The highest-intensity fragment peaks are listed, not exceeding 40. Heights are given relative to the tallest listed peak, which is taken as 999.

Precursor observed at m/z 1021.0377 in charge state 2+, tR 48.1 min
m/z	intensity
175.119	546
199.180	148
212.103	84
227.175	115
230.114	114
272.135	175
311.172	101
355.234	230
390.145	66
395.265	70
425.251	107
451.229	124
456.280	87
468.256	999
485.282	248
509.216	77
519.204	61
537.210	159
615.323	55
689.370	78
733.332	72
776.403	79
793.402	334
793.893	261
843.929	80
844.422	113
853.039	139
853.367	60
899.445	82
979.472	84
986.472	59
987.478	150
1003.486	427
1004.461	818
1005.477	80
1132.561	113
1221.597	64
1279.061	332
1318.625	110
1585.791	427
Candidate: IIQTPGLWESENQNKGVK [good, 90%]
PTMs: none
Chemical formula: C90H145N25O29
Error: -1.5 ppm
Bond coverage: 5 of 17
Protein match: Ras-related protein Rab-18 (RAB18, Q9NP72)
Taxon: Homo sapiens
Fragment assignments: 199.180 -> a2, 227.175 -> b2, 355.234 -> b3, 456.280 -> b4, 793.402 -> y14++, 843.929 -> y15++, 899.445 -> y8-NH3, 1132.561 -> y10, 1318.625 -> y11, 1585.791 -> y14

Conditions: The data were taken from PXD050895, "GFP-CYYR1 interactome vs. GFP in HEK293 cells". Derived from Homo sapiens. Experimental condition: strain: HEK293; material: cell lysate; extract: GFP-Trap affinity pull-down. The digestion used trypsin. Run on Q Exactive HF-X, fragmented with HCD.